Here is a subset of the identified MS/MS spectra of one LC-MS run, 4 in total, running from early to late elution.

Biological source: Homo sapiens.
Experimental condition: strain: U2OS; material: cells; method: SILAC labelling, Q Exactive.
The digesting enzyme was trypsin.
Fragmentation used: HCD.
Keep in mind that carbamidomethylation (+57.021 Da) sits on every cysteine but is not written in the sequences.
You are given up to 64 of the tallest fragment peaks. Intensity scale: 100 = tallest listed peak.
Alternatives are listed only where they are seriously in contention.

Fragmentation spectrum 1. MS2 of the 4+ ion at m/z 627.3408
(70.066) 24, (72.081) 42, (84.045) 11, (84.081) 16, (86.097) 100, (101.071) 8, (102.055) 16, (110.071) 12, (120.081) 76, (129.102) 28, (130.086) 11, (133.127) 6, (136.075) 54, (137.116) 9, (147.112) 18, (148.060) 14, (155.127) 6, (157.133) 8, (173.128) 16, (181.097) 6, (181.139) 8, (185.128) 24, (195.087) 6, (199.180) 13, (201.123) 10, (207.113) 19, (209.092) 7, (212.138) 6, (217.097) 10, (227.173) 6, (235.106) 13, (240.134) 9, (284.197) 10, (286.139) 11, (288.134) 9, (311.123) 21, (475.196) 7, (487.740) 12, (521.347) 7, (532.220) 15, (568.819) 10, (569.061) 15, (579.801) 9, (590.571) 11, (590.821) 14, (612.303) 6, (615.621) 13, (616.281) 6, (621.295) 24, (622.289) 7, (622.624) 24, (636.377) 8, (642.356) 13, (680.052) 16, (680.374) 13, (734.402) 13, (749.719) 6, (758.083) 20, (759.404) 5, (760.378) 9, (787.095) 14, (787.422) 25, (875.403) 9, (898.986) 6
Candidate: FSAYIKNSRPEANEALERGLLK (0.90)
Mods: none; Elemental formula: C111H180N32O34
Ions assigned: immonium L/I = 86.097, immonium F = 120.081, immonium Y = 136.075, y1-H2O = 129.102, b21+++ = 787.422, immonium P = 70.066, AL internal = 185.128, y20+++ = 758.083, a2 = 207.113, y1 = 147.112, immonium K-NH3 = 84.081, immonium E = 102.055, y18+++ = 680.052, y21++++ isotope = 590.821, y21+++ = 787.095, y17+++ = 642.356, LL-CO internal = 199.180, y19+++ = 734.402, b2 = 235.106, immonium E-H2O = 84.045, y1-NH3 = 130.086, y21++++ = 590.571, GLL internal = 284.197, b2-H2O = 217.097, b3-H2O = 288.134, AL-CO internal = 157.133, b20+++ = 749.719, LL internal = 227.173, y16++ = 898.986

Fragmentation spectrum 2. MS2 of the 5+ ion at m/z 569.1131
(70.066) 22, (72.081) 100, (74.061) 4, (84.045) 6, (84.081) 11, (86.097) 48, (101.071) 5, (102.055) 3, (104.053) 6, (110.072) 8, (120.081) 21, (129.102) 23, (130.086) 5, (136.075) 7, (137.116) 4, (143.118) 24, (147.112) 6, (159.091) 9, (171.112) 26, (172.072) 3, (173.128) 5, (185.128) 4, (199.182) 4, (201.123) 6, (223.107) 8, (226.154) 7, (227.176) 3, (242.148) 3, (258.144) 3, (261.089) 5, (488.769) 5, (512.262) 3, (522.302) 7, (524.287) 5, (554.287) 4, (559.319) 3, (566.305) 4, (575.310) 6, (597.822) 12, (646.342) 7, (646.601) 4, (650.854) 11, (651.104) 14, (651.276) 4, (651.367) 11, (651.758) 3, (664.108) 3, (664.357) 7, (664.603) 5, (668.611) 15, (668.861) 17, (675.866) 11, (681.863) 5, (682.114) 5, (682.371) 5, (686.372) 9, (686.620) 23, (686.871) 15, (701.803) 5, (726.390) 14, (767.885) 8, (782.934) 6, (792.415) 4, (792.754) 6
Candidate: VAAPKHWMLDKLTGVFAPRPSTGPHK (0.90)
Mods: none; Elemental formula: C131H205N37O32S
Ions assigned: immonium V = 72.081, immonium L/I = 86.097, b2 = 171.112, a2 = 143.118, y1-H2O = 129.102, immonium P = 70.066, immonium F = 120.081, y14++ = 726.390, y11++ = 597.822, immonium K-NH3 = 84.081, y13++ = 675.866, immonium W = 159.091, immonium H = 110.072, PK internal = 226.154, y21+++ isotope = 792.754, y1 = 147.112, y15++ = 782.934, immonium M = 104.053, y9++ = 488.769, y10++ = 524.287, y1-NH3 = 130.086, y1++ = 74.061, y21+++ = 792.415, b3 = 242.148, TGV internal = 258.144

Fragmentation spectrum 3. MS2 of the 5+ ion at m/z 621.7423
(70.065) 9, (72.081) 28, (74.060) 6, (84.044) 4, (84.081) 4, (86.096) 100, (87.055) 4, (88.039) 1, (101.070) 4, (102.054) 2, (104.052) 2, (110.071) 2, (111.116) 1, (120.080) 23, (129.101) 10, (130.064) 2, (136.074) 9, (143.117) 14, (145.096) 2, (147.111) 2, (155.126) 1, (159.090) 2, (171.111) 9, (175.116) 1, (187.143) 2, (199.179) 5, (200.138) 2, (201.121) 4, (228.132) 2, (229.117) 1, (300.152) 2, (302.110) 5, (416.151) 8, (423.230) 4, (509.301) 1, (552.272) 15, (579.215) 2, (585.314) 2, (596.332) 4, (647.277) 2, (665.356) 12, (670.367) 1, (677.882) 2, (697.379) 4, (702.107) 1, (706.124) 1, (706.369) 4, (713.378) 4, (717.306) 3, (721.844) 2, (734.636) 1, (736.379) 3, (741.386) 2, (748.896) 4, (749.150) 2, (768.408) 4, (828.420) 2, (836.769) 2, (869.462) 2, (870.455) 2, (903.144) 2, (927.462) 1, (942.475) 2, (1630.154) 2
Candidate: LGINSLQELKQNIAKGWQDVTATSAYKK (0.90)
Mods: none; Elemental formula: C138H226N38O43
Ions assigned: immonium L/I = 86.096, immonium V = 72.081, a2 = 143.117, y1-H2O = 129.101, immonium Y = 136.074, b2 = 171.111, y1++ = 74.060, y6 = 697.379, immonium E-H2O = 84.044, y5 = 596.332, immonium N = 87.055, SL internal = 201.121, y7 = 768.408, immonium K-NH3 = 84.081, immonium Q = 101.070, immonium E = 102.054, y1 = 147.111, AK internal = 200.138, immonium W = 159.090, IN internal = 228.132, y24+++ = 903.144, y8 = 869.462, immonium D = 88.039, y4 = 509.301

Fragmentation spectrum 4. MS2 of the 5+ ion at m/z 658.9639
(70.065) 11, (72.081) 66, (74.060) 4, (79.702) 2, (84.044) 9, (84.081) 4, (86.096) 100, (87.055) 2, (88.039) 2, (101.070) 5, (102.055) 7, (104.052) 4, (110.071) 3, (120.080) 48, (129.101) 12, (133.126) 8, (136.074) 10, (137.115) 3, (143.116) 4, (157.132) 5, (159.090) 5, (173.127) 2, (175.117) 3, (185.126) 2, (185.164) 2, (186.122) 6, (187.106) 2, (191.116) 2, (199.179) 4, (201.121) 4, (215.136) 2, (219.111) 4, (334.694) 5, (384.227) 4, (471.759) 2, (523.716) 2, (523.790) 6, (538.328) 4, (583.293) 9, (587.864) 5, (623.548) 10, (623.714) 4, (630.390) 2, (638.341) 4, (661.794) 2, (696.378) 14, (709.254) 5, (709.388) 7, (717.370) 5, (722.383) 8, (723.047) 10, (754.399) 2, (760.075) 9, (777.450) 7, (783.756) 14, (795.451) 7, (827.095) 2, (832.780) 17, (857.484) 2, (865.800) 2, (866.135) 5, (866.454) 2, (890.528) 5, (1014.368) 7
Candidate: AGHGFLLVFAINDRQSFNEVGKLFTQILR (0.90)
Mods: none; Elemental formula: C152H236N42O40
Ions assigned: immonium L/I = 86.096, immonium V = 72.081, immonium F = 120.080, y21+++ = 832.780, b7 = 696.378, y20+++ = 783.756, y19+++ = 760.075, b6 = 583.293, immonium E-H2O = 84.044, y18+++ = 722.383, y6 = 777.450, b8 = 795.451, immonium E = 102.055, GK internal = 186.122, y22+++ isotope = 866.135, a2 = 101.070, AI-CO internal = 157.132, y10++ = 587.864, immonium K-NH3 = 84.081, y9++ = 538.328, FA internal = 219.111, immonium T = 74.060, y1 = 175.117, immonium H = 110.071, immonium N = 87.055, y5 = 630.390, immonium D = 88.039, FA-CO internal = 191.116, AI internal = 185.126, y22+++ = 865.800, b9++ = 471.759